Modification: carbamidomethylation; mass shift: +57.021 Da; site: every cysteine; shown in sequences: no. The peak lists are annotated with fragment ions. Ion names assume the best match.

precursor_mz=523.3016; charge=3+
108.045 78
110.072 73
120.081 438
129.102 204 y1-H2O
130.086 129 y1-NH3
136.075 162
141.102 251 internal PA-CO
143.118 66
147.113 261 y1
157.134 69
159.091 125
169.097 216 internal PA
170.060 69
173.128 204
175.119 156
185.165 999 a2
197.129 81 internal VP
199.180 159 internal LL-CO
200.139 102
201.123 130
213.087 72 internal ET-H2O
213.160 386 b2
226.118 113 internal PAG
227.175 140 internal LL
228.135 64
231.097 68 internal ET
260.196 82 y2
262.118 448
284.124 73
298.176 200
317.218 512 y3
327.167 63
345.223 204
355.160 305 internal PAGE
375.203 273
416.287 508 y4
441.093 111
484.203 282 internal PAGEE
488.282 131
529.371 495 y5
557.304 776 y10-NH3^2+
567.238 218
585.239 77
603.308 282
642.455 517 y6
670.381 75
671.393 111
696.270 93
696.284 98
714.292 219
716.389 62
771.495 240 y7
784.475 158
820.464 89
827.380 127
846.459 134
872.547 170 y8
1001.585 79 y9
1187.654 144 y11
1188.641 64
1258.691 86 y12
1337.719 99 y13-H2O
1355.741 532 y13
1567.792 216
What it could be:
1. LVPAGEETELLVGLK: 99%
Modified residues: none | Theoretical neutral mass: 1566.8869 Da | Mass error: -2.5 ppm | Intensity explained: 60% | Cleavages seen: 12 of 14

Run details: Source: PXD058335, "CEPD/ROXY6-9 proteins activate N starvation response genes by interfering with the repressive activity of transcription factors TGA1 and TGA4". Species of origin: Arabidopsis thaliana. Sample conditions: strain: Col-0; material: root; treatment: biotin 150 µM, 1 h; extract: streptavidin pull-down of biotinylated proteins. Enzymatic digestion was performed using trypsin. The measurements were made on Q Exactive HF. Fragments with a clear isotope pattern were recalculated as singly charged ions.